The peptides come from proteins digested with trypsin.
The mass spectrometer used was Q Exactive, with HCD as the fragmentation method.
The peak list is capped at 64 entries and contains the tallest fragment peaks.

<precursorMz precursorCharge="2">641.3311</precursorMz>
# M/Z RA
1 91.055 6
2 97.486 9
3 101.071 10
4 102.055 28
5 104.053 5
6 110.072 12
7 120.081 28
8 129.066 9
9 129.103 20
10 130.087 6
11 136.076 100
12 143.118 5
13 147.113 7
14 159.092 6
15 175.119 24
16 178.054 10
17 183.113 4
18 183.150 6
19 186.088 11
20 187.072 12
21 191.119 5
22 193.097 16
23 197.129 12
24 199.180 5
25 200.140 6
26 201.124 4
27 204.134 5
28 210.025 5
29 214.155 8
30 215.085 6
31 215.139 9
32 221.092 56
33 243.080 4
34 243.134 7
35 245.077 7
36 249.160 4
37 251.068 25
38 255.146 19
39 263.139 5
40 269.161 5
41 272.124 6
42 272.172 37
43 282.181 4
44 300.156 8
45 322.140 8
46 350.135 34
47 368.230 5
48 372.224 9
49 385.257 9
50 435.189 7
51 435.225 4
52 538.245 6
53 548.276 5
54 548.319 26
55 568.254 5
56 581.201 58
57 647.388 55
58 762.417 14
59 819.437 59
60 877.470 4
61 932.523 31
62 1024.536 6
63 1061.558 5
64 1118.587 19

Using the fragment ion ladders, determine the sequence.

The neutral mass is 1280.648 Da for the 2+ precursor at m/z 641.3311.

The y ladder begins at 19.018 (water plus a proton) and is read from the C-terminus:
y1 175.119: +156.101 = R
y2 272.172: +97.053 = P
y3 385.257: +113.085 = L/I
y4 548.319: +163.062 = Y
y5 647.388: +99.069 = V
y6 762.417: +115.029 = D
y7 819.437: +57.020 = G
y8 932.523: +113.086 = L/I
y9 1061.558: +129.035 = E
y10 1118.587: +57.029 = G
End of the y ladder to MH+: 163.07 = Y

Reading the b ions from the N-terminus, with a proton (1.007) as the start:
b2 221.092: +220.085 = maybe G + Y; order not shown
b3 350.135: +129.043 = E

The matched sequence, YGELGDVYIPR, has a theoretical mass of 1280.640 Da. Telling L from I takes more than these masses.

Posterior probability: 0.99
Annotation:
immonium E: 102.06
immonium Y: 136.08
y1+: 175.12
int(GE): 187.07
a2+: 193.10
int(EL-CO): 215.14
b2+: 221.09
int(EL): 243.13
y2-NH3+: 255.15
int(VY): 263.14
int(GDV): 272.12
y2+: 272.17
int(GEL): 300.16
a3+: 322.14
b3+: 350.14
y3-NH3+: 368.23
y3+: 385.26
int(GDVY): 435.19
y4+: 548.32
y5+: 647.39
y6+: 762.42
y7+: 819.44
y8+: 932.52
y9+: 1061.56
y10+: 1118.59